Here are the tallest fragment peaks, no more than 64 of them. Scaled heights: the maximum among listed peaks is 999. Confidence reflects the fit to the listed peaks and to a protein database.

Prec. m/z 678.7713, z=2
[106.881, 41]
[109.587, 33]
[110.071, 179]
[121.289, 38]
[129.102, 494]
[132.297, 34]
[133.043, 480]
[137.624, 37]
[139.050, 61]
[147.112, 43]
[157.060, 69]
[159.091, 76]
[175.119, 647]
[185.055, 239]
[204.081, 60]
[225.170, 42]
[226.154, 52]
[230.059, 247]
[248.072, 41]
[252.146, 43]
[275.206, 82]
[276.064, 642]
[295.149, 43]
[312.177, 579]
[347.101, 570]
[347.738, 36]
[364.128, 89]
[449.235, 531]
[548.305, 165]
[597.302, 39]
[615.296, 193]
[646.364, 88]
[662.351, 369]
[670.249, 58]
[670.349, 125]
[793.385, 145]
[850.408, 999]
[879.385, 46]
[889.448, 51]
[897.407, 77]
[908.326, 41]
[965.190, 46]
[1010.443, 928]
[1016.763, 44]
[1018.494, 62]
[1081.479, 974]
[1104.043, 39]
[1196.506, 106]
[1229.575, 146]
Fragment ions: 850.408 y7 | 1081.479 y9 | 1010.443 y8 | 175.119 y1 | 276.064 b2 | 312.177 y2 | 347.101 b3 | 449.235 y3 | 133.043 a1 | 662.351 y5 | 110.071 imm. H | 548.305 y4 | 793.385 y6 | 1196.506 y10 | 670.249 prec-NH3^2 | 295.149 y2-NH3 | 248.072 a2
Plausible peptides:
#1 C[+57.0215]DAC[+57.0215]GMNVHHR (confidence 99%)
Molecular formula: C51H81N21O17S3
Monoisotopic mass: 1355.5281 Da
Precursor error: -0.1 ppm
Share of listed intensity explained: 73%
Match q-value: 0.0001
Source protein: Protein kinase C theta type (PRKCQ, Q04759)
Protein positions: 262-272
Protein's organism: Homo sapiens
Measured neutral mass: 1355.528 Da
Order not shown by the fragments: none

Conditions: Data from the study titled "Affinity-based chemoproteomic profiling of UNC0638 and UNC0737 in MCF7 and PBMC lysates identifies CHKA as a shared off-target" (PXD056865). This sample is of Homo sapiens origin. Recorded for this sample: strain: peripheral blood mononuclear cells; material: whole cell lysate; extract: affinity pull-down on immobilised UNC0965 (biotinylated UNC0638). enzyme=trypsin. The measurements were made on Q Exactive. Peaks come from MaxQuant's processed lists, in which most multiply charged fragments are given as 1+.